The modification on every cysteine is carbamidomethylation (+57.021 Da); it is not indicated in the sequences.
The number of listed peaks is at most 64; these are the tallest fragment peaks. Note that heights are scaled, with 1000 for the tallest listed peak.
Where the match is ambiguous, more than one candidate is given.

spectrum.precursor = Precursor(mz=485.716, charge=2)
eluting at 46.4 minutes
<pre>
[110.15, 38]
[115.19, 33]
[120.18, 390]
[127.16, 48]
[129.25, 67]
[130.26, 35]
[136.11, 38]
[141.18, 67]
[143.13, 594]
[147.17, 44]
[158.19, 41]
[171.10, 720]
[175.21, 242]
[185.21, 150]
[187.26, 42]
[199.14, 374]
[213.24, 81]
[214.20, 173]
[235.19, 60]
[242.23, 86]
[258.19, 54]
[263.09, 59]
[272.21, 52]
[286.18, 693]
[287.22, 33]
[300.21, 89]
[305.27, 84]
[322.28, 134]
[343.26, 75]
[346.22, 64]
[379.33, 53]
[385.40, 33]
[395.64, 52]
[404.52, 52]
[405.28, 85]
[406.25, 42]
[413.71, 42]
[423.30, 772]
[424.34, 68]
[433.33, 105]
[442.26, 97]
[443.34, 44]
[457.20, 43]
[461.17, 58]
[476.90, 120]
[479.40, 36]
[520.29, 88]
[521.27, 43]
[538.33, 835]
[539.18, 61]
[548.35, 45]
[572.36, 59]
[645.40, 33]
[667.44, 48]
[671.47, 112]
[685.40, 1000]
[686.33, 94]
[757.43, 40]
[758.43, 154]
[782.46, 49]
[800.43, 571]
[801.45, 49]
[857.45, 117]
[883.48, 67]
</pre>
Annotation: immonium F = 120.18 | a2 = 143.13 | y1-NH3 = 158.19 | b2 = 171.10 | y1 = 175.21 | a3 = 258.19 | b3 = 286.18 | y2-NH3 = 305.27 | y2 = 322.28 | y5 2+ = 343.26 | y3-H2O or a4 = 405.28 | y3 = 423.30 | y3 M+1 = 424.34 | b4 = 433.33 | precursor-H2O 2+ = 476.90 | y4-H2O or a5 = 520.29 | y4 = 538.33 | y4 M+1 = 539.18 | b5 = 548.35 | y5-H2O = 667.44 | y5 = 685.40 | y5 M+1 = 686.33 | y6-H2O = 782.46 | y6 = 800.43 | y6 M+1 = 801.45 | y7 = 857.45
Match: [+26.0157]-SGDFDTFR [highly likely]
Calculated mass: 969.4192 Da
Cleavages seen: 7 of 7
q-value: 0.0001
Stretches of unproven order: none

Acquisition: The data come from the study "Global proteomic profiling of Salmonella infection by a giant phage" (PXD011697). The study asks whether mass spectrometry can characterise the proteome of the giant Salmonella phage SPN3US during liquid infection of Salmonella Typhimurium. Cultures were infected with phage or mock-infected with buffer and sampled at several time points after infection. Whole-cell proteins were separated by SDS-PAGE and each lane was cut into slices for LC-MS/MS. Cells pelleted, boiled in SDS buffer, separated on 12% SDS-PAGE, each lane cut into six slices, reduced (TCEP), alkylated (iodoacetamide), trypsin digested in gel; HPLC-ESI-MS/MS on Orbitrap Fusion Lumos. Sample conditions: organism: Salmonella enterica serovar Typhimurium; material: cells; medium: M9CA medium with glucose. The sample was digested using trypsin. Data acquired on Orbitrap Fusion Lumos. Fragment masses are of low resolution, good to about 0.5 m/z.